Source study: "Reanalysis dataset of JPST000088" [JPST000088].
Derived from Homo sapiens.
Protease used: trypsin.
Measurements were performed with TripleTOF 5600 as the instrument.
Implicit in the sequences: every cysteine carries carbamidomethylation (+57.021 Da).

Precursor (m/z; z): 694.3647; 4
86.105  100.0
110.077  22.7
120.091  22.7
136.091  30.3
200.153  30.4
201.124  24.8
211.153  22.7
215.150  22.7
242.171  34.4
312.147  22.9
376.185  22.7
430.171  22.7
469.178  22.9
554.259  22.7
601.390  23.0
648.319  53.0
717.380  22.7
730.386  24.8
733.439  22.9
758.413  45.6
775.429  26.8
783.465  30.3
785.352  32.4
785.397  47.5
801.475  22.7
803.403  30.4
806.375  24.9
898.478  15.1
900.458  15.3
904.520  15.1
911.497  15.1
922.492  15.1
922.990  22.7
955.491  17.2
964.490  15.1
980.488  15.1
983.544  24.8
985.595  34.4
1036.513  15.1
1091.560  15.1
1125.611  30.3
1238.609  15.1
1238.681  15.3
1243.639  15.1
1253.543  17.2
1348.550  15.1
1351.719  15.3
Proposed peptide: LQADDFLQDYTLLINILHSEDLGK
Certainty: high
Other possibilities: n/a
Calculated mass: 2773.4174 Da
Share of listed intensity explained: 22%
Bonds covered: 7 of 23
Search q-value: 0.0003
Residues the ladder does not order: L1-L7, D9-Y10, T11-L13, N15-I16, L17-H18, S19-K24
Interpreted peaks: {"648.319": "y6", "783.465": "y14 2+", "785.397": "b7-H2O", "803.403": "b7", "898.478": "y8", "922.492": "y16 2+", "922.990": "y16 2+ 13C", "1125.611": "y10", "1238.681": "y11"}